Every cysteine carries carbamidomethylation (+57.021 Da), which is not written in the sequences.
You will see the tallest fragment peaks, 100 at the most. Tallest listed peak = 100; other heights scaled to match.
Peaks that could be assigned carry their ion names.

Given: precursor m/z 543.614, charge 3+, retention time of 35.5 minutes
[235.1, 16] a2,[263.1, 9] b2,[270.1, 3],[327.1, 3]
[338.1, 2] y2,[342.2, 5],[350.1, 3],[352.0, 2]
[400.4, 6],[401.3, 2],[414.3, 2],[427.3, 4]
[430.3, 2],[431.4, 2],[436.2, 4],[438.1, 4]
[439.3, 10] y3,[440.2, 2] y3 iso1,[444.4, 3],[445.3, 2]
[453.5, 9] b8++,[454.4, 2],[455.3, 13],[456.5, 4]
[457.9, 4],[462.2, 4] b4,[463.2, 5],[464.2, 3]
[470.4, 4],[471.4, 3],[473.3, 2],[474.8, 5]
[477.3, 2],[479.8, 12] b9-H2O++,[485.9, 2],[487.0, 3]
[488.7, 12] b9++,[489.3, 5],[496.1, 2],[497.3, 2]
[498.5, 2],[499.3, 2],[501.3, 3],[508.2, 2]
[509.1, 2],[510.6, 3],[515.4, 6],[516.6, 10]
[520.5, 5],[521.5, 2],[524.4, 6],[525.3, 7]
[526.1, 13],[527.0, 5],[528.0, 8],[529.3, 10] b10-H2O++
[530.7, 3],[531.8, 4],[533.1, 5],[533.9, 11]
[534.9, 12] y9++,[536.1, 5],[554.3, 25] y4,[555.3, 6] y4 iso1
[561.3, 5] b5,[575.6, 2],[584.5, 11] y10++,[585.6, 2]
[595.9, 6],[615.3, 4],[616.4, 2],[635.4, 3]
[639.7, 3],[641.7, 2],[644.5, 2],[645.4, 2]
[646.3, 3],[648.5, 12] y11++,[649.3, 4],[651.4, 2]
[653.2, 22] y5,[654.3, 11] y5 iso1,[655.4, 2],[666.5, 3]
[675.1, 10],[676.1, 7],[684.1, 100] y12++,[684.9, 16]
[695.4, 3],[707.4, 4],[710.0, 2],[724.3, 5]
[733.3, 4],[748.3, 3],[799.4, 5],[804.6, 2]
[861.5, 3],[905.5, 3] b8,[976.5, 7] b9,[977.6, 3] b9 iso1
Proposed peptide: YVAQVDKTAVDTYR
Match confidence: firm
Molecular formula: C72H113N19O24
Explained intensity: 48%
Bonds covered: 9 of 13
Observed mass: 1627.820 Da
Termini: one end was not made by the enzyme
Order taken from the database: Y1-V2, D6-T8, Y13-R14

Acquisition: Digest: trypsin. The instrument was LTQ Orbitrap Elite, and the fragmentation method was CID. Fragment masses are of low resolution, good to about 0.5 m/z.